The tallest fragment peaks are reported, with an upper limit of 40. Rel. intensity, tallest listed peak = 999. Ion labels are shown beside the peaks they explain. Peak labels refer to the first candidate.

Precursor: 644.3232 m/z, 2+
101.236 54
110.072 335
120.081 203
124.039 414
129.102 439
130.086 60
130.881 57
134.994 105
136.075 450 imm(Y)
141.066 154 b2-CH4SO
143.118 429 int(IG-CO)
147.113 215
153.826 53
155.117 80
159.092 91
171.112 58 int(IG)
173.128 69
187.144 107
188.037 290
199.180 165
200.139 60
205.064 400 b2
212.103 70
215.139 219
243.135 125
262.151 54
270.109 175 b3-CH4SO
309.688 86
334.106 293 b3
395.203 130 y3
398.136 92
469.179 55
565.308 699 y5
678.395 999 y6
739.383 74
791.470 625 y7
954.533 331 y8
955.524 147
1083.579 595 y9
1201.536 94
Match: GM(+15.99)EYIIGLGYR (confidence 0.99)
PTMs: oxidation on M2; Chemical formula: C58H90N14O17S; Monoisotopic mass: 1286.6329 Da; Precursor error: -0.8 ppm; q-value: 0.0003; Protein: Protein involved in gliding motility SprA (SAMN05444388_101261, A0A1M5G5I4); Protein positions: 2289-2299; Observed mass: 1286.632 Da

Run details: Organism(s): Flavobacterium johnsoniae. Conditions of this sample: strain: CJ1827 (streptomycin-resistant derivative of ATCC 17061); material: cell lysate; medium: Casitone Yeast Extract (CYE); extract: anti-GFP co-immunoprecipitation after DSSO cross-linking. Enzymatic digestion was performed using trypsin. Mass spectrometer: Q Exactive Plus. These are deconvoluted peaks, so an ion of higher charge, the precursor included, can appear at its 1+ m/z.